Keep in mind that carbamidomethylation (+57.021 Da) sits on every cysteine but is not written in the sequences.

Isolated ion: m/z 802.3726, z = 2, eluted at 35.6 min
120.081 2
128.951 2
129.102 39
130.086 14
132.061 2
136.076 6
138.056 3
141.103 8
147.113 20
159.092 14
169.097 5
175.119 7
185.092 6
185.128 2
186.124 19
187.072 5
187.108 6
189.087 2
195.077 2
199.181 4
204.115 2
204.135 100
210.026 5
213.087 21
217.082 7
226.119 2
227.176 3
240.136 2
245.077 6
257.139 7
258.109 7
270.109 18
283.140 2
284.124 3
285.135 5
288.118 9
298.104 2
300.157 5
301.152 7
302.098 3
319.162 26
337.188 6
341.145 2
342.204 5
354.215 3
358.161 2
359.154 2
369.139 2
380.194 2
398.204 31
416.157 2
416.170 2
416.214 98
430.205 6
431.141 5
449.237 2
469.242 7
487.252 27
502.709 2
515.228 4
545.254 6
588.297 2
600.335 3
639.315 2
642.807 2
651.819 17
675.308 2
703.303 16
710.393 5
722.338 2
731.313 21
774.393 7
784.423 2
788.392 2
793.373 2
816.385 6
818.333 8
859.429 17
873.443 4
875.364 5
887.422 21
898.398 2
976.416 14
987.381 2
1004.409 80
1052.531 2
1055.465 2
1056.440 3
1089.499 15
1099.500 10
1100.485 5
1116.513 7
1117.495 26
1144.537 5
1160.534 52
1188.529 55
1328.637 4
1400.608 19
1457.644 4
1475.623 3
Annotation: 147.113 y1 +K | 204.135 y2 +G | 319.162 y3 +D | 416.214 y4 +P | 487.252 y5 +A | 600.335 y6 +I | 1089.499 y11 | 545.254 y11(2+) | 651.819 y13(2+) +GR | 731.313 b6 | 875.364 b8 +SG | 1004.409 b9 +E | 502.709 b9(2+) | 1117.495 b10 +I | 1188.529 b11 +A | 1400.608 b13 +PD | 1457.644 b14 +G | 129.102 y1-18 | 130.086 y1-17 | 186.124 y2-18 | 187.108 y2-17 | 301.152 y3-18 | 398.204 y4-18 | 469.242 y5-18 | 642.807 y13-18(2+) | 987.381 b9-17 | 976.416 a9 | 1160.534 a11 | 793.373 parent-18(2+) | 141.103 internal-AP-28 | 169.097 internal-AP | 185.092 internal-PD-28 | 185.128 internal-IA | 187.072 internal-GE | 189.087 internal-TD-28 | 213.087 internal-PD | 217.082 internal-TD | 270.109 internal-PDG | 284.124 internal-APD | 300.157 internal-GEI | 341.145 internal-APDG | 430.205 internal-DGRT | 159.092 immonium W
Possible peptides: {"WDGRTDSGEIAPDGK": 0.95}
Formula: C67H102N20O26
Precursor error: +2.0 ppm
Explained intensity: 76%
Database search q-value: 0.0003
From protein: OmpA family protein (TDE_2028, Q73L37)
Observed mass: 1602.731 Da

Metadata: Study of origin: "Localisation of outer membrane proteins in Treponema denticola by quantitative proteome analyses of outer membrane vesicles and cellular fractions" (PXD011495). The sample was obtained from Treponema denticola ATCC 35405. The sample: strain: ATCC 35405. Protein cleavage by trypsin. Instrument: Q Exactive, HCD.